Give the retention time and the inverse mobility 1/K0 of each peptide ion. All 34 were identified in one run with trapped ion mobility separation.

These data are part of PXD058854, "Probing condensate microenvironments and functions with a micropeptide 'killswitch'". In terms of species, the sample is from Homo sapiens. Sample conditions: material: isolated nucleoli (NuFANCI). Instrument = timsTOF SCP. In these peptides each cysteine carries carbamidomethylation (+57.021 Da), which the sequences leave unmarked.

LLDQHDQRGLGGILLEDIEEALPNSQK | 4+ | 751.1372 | 59.5 min | 0.915
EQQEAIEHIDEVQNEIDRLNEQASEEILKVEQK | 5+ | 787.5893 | 54.9 min | 0.998
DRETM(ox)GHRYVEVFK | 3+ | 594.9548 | 19.2 min | 0.840
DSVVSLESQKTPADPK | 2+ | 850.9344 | 23.1 min | 1.110
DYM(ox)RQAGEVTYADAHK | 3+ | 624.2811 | 15.9 min | 0.884
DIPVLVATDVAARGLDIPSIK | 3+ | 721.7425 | 57.9 min | 0.894
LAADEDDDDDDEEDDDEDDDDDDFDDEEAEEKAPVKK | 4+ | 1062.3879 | 23.4 min | 0.925
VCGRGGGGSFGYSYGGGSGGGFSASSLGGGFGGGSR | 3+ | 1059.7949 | 38.0 min | 1.045
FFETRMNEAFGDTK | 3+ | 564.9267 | 32.9 min | 0.796
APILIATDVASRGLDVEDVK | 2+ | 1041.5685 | 44.6 min | 1.309
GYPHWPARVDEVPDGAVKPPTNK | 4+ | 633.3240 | 31.6 min | 0.941
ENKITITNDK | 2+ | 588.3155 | 14.1 min | 0.882
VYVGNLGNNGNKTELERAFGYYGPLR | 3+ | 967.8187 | 42.3 min | 1.169
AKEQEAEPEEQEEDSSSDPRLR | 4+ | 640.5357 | 15.0 min | 0.870
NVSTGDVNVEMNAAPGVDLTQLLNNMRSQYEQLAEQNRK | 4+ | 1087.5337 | 61.6 min | 1.228
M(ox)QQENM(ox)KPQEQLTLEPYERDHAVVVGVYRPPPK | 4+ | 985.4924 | 33.1 min | 1.126
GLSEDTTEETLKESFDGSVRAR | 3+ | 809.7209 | 34.4 min | 1.027
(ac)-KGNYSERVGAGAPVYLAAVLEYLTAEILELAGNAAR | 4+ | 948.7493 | 65.8 min | 1.134
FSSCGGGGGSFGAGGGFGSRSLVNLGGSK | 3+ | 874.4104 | 38.2 min | 1.129
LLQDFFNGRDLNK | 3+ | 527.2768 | 39.6 min | 0.764
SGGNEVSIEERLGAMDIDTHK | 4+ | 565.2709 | 35.4 min | 0.801
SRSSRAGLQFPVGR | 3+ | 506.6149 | 23.6 min | 0.764
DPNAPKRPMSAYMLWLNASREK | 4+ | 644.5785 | 39.6 min | 0.925
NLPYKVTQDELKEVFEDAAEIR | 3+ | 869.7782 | 53.0 min | 1.050
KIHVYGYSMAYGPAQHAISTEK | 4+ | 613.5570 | 29.3 min | 0.909
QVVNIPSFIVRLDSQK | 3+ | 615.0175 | 49.6 min | 0.915
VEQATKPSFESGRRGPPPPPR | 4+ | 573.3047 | 16.1 min | 0.880
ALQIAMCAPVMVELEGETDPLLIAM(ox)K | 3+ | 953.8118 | 62.3 min | 1.190
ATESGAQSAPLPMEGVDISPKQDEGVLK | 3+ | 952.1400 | 40.1 min | 0.993
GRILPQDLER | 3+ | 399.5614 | 24.6 min | 0.752
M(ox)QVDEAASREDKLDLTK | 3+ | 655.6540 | 20.5 min | 0.889
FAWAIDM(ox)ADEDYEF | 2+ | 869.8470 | 54.5 min | 1.073
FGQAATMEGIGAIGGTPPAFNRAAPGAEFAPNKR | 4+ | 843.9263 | 42.2 min | 1.082
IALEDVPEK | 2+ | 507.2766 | 26.0 min | 0.855